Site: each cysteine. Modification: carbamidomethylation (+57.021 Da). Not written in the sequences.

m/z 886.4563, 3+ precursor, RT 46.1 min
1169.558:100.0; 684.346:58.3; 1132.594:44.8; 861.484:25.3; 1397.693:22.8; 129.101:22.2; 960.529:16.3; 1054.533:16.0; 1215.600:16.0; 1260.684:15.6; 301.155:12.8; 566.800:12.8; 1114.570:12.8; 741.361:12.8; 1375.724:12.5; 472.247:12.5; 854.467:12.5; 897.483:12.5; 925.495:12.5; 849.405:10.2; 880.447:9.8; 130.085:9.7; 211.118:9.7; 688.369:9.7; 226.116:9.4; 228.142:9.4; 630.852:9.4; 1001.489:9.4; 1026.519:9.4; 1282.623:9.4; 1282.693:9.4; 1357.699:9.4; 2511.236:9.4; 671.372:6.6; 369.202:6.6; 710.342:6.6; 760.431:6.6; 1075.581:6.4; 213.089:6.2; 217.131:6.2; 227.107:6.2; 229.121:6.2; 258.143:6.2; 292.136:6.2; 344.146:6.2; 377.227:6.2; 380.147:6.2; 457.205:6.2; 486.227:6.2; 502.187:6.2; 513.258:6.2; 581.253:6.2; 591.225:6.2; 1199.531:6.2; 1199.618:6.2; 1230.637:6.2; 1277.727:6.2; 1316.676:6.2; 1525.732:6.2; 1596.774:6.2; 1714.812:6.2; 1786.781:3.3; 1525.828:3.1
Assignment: ARPFPDGLAEDIDKGDVTSRQELK
Match probability: 99%
Elemental formula: C114H185N33O40
Monoisotopic mass: 2656.3457 Da
Precursor mass error: +0.5 ppm
Matched intensity: 70%
Bonds covered: 15 of 23
Neutral mass: 2656.347 Da
Residues whose order the peaks leave open: A1-R2, P3-D6, S19-L23
What each peak is: b11 at 1169.558; b6 at 684.346; y10 at 1132.594; y7 at 861.484; b13 at 1397.693; y1-H2O at 129.101; y8 at 960.529; b10 at 1054.533; y22++ at 1215.600; y11 at 1260.684; y10++ at 566.800; y10-H2O at 1114.570; b7 at 741.361; y12 at 1375.724; b8 at 854.467; b9 at 925.495; b16++ at 849.405; p-H2O+++ at 880.447; y1-NH3 at 130.085; b2-NH3 at 211.118; y12++ at 688.369; b2 at 228.142; y11++ at 630.852; b12 at 1282.623; y12-H2O at 1357.699; b23 at 2511.236; y6 at 760.431; y9 at 1075.581; DID internal at 344.146; PFPD internal at 457.205

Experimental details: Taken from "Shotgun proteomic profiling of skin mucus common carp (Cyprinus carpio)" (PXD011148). Species: Cyprinus carpio. Mucus solubilized in urea/thiourea/CHAPS lysis buffer, sonicated; 1D SDS-PAGE, silver staining, in-gel trypsin digestion; nano-LC on a 25 cm PepMap C18 column, TripleTOF 5600+ with IDA library runs and SWATH quantification. Conditions of this sample: material: skin mucus; treatment: Ichthyophthirius multifiliis exposure by cohabitation; time: 9 days post-exposure; group: exposed 9 days. The proteins were cleaved with trypsin. The instrument was TripleTOF 5600.